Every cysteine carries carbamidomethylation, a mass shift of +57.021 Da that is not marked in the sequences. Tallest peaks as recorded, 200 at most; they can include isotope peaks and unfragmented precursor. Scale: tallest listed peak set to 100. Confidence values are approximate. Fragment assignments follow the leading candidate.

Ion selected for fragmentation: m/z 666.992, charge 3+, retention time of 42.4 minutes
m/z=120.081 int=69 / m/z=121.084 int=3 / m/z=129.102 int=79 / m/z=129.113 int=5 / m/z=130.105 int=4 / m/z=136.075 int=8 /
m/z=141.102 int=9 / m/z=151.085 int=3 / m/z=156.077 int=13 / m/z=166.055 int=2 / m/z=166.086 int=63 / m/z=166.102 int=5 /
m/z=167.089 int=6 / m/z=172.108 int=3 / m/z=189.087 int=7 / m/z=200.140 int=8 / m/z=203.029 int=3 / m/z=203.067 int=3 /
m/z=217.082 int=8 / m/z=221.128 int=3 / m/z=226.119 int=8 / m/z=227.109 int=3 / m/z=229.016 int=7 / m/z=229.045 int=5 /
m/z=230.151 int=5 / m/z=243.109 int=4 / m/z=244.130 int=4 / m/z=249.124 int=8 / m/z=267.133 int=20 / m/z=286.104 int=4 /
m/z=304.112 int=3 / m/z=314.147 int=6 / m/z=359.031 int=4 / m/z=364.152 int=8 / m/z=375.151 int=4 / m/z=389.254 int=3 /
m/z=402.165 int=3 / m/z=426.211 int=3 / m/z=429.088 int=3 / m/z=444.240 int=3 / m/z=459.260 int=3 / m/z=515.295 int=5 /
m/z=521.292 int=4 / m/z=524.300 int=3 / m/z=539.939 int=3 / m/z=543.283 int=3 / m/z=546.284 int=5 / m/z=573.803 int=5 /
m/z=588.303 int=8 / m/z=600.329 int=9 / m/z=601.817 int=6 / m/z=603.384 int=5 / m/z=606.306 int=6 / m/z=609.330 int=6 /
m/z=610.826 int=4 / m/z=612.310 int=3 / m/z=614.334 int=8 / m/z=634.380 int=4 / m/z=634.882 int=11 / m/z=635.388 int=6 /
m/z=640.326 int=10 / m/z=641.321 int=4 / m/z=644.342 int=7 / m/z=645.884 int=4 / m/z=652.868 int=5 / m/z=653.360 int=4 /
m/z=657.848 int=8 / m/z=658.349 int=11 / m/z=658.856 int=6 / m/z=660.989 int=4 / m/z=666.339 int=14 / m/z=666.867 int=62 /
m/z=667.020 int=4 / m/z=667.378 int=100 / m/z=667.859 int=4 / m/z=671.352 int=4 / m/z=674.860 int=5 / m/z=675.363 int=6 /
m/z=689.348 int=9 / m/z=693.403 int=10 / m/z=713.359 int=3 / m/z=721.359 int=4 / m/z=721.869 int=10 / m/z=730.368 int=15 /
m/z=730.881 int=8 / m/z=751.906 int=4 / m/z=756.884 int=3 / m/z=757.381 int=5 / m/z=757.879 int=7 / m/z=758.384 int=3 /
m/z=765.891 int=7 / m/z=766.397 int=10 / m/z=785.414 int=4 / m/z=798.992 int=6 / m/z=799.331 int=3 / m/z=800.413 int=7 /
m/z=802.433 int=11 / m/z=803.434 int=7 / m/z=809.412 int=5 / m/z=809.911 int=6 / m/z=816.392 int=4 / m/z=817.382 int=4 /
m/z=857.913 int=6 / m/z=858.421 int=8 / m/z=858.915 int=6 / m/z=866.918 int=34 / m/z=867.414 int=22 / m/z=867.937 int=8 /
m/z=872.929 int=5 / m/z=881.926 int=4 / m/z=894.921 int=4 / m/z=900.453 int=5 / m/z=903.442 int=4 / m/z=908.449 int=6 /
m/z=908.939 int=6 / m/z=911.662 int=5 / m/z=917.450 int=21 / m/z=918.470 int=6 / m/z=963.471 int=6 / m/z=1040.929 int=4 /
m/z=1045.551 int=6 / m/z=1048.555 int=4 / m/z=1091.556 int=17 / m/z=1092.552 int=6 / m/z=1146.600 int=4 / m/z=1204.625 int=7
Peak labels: Imm-F = 120.081 | Imm-F iso1 = 121.084 | y1+ = 166.086 | b3++ = 166.102 | y1+ iso1 = 167.089 | DT-CO internal = 189.087 | SD internal = 203.067 | DT internal = 217.082 | b4-H2O++ = 221.128 | b2+ = 230.151 | NQ internal = 243.109 | DK internal = 244.130 | y2-H2O+ = 249.124 | y2+ = 267.133 | SDT-H2O internal = 286.104 | SDT internal = 304.112 | ANQ internal = 314.147 | y3-H2O+ = 364.152 | ASDT internal = 375.151 | b4+ = 459.260 | b10++ = 573.803 | b5+ = 588.303 | b11-H2O++ = 600.329 | b11++ = 609.330 | precursor-H2O+++ = 660.989 | b6+ = 689.348 | b13-H2O++ = 721.359 | b13-NH3++ = 721.869 | b13++ = 730.368 | b14-H2O++ = 756.884 | b14-NH3++ = 757.381 | b14-NH3++ iso1 = 757.879 | b14-NH3++ iso2 = 758.384 | b14++ = 765.891 | b14++ iso1 = 766.397 | b7-NH3+ = 785.414 | b15-H2O++ = 800.413 | b7+ = 802.433 | b7+ iso1 = 803.434 | b15++ = 809.412 | b15++ iso1 = 809.911 | b16-H2O++ = 857.913 | b16-NH3++ = 858.421 | b16-NH3++ iso1 = 858.915 | b16++ = 866.918 | b16++ iso1 = 867.414 | b17-H2O++ = 908.449 | b17-NH3++ = 908.939 | b8+ = 917.450 | b9+ = 1045.551 | b10+ = 1146.600
Best hit: KTTQETIDKTANQASDTF
Certainty: 0.99
Mods: none; Calculated monoisotopic mass: 1997.9542 Da; Intensity explained: 44%; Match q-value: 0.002; Source protein: Adipogenesis regulatory factor (ADIRF, Q15847); Organism: Homo sapiens; Observed mass: 1997.954 Da; Peptide ends: one end was not made by the enzyme

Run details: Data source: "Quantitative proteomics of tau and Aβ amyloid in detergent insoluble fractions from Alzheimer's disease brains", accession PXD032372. The sample was prepared from Homo sapiens. Sample conditions: material: frontal cortex; clinical group: Alzheimer's disease. enzyme=Lys-N. The measurements used Orbitrap Eclipse as the mass spectrometer and HCD for fragmentation.